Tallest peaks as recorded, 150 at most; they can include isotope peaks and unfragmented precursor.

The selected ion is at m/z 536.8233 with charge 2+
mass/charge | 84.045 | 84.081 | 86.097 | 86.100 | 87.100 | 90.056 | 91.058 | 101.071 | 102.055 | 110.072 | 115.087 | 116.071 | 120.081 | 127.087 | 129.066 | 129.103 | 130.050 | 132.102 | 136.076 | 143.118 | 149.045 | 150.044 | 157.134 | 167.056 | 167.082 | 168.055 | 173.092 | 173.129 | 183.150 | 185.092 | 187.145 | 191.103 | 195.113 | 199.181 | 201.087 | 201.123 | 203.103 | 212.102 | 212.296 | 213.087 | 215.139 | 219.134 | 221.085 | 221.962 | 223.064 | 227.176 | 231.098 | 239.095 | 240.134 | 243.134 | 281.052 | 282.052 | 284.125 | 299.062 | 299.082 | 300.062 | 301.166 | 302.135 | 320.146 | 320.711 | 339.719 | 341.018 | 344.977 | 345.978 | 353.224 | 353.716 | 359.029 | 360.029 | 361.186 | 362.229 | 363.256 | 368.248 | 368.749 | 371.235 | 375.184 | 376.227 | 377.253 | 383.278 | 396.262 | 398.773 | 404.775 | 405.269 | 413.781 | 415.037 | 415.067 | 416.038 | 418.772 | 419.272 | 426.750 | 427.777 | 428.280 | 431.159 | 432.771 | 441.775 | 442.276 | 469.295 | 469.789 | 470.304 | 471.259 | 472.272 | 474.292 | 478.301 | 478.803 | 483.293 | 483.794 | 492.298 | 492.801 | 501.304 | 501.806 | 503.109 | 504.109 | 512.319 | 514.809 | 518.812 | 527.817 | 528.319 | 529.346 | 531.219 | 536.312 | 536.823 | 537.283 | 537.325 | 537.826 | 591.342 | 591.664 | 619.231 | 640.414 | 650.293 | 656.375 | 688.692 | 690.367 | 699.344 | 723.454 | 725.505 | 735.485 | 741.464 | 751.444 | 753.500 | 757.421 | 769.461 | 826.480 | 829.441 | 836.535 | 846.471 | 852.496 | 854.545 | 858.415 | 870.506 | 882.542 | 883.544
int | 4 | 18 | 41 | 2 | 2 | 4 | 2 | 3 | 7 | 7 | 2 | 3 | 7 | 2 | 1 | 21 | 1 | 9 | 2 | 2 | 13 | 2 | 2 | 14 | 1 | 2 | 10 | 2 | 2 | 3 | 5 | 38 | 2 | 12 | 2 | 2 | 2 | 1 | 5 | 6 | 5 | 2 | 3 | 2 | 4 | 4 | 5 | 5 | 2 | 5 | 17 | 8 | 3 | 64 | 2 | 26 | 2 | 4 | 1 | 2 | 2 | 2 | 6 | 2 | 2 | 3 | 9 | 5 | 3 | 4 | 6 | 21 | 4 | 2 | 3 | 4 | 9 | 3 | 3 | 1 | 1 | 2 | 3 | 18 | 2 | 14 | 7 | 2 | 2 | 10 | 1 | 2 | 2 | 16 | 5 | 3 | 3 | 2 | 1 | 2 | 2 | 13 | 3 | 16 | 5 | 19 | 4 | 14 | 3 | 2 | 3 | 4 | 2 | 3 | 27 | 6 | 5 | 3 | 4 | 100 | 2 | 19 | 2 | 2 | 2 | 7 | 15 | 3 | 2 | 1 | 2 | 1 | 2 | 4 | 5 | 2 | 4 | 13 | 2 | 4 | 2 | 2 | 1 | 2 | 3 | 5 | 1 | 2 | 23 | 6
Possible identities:
  LLREKLETA, probability 0.99
Modifications: none
Precursor mass error: +3.0 ppm
Matched intensity: 48%
Protein: Kinesin-like protein KIF1A (KIF1A, Q12756)
Protein positions: 1396-1404
Taxon: Homo sapiens
Residues whose order the peaks leave open: none
Peak labels:
84.05,immonium E-H2O
84.08,immonium K-NH3
86.10,immonium L/I
87.10,immonium L/I isotope
90.06,y(1)
102.06,immonium E
173.09,y(2)-H2O
191.10,y(2)
199.18,a(2)
227.18,b(2)
302.14,y(3)-H2O
320.15,y(3)
320.71,b(5)^2
368.25,b(6)-H2O^2
368.75,b(6)-H2O^2 isotope
377.25,b(6)^2
383.28,b(3)
432.77,b(7)-H2O^2
441.78,b(7)^2
442.28,b(7)^2 isotope
483.29,b(8)-H2O^2
483.79,b(8)-H2O^2 isotope
492.30,b(8)^2
492.80,b(8)^2 isotope
512.32,b(4)
527.82,prec-H2O^2
528.32,prec-H2O^2 isotope
536.82,prec^2
537.33,prec^2 isotope
537.83,prec^2 2nd isotope
640.41,b(5)
690.37,y(6)
725.51,a(6)
735.49,b(6)-H2O
753.50,b(6)
829.44,y(7)-NH3
846.47,y(7)
854.55,a(7)
882.54,b(7)
883.54,b(7) isotope

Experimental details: The material is from Homo sapiens. HLA-I complexes immunoprecipitated with cross-linked W6/32 antibody from 10^8 cells, C18 desalting, iRT spike-in; Easy-nLC 1200 with 450 mm C18 column, 120 min gradient, Q Exactive HF-X, DDA Top20 and DIA. The sample: strain: HAP1; material: cultured cells; extract: HLA class I immunopeptides (W6/32 immunoprecipitation). A protease was not used on the sample before the peptides were measured. Fragmentation method: HCD.